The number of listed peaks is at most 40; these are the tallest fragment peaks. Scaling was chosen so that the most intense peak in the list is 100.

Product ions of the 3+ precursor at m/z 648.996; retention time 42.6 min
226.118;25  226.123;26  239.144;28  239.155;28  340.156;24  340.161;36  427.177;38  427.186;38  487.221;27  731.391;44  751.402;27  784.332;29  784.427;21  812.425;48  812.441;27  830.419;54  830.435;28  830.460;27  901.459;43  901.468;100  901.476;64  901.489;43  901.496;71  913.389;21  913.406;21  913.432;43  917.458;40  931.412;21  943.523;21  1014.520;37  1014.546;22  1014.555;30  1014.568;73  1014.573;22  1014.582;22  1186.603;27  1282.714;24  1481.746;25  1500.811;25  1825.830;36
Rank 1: EDVTPQNFLAVLRGDAEA
How sure: 0.90
Modified residues: none; Backbone bonds with an ion: 5 of 17; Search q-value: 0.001; Protein's organism: Homo sapiens
Explained peaks: 830.435 [y8], 901.476 [y9], 1014.555 [y10], 1500.811 [y14], 784.332 [b7], 931.412 [b8], 812.425 [y8-H2O], 427.186 [b4-H2O], 913.406 [b8-H2O], 340.161 [internal PQN]

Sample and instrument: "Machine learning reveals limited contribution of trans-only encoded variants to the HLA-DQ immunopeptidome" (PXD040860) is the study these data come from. organism=Homo sapiens. Conditions of this sample: run type: fraction series; strain: IHW09013; material: HLA-homozygous B lymphoblastoid cells; medium: RPMI with 15% fetal bovine serum and sodium pyruvate; extract: HLA-DQ-bound peptides (SPVL3 antibody affinity eluate); fraction: RP-HPLC fraction 26. Digestion enzyme: none used. Measured on TripleTOF 5600.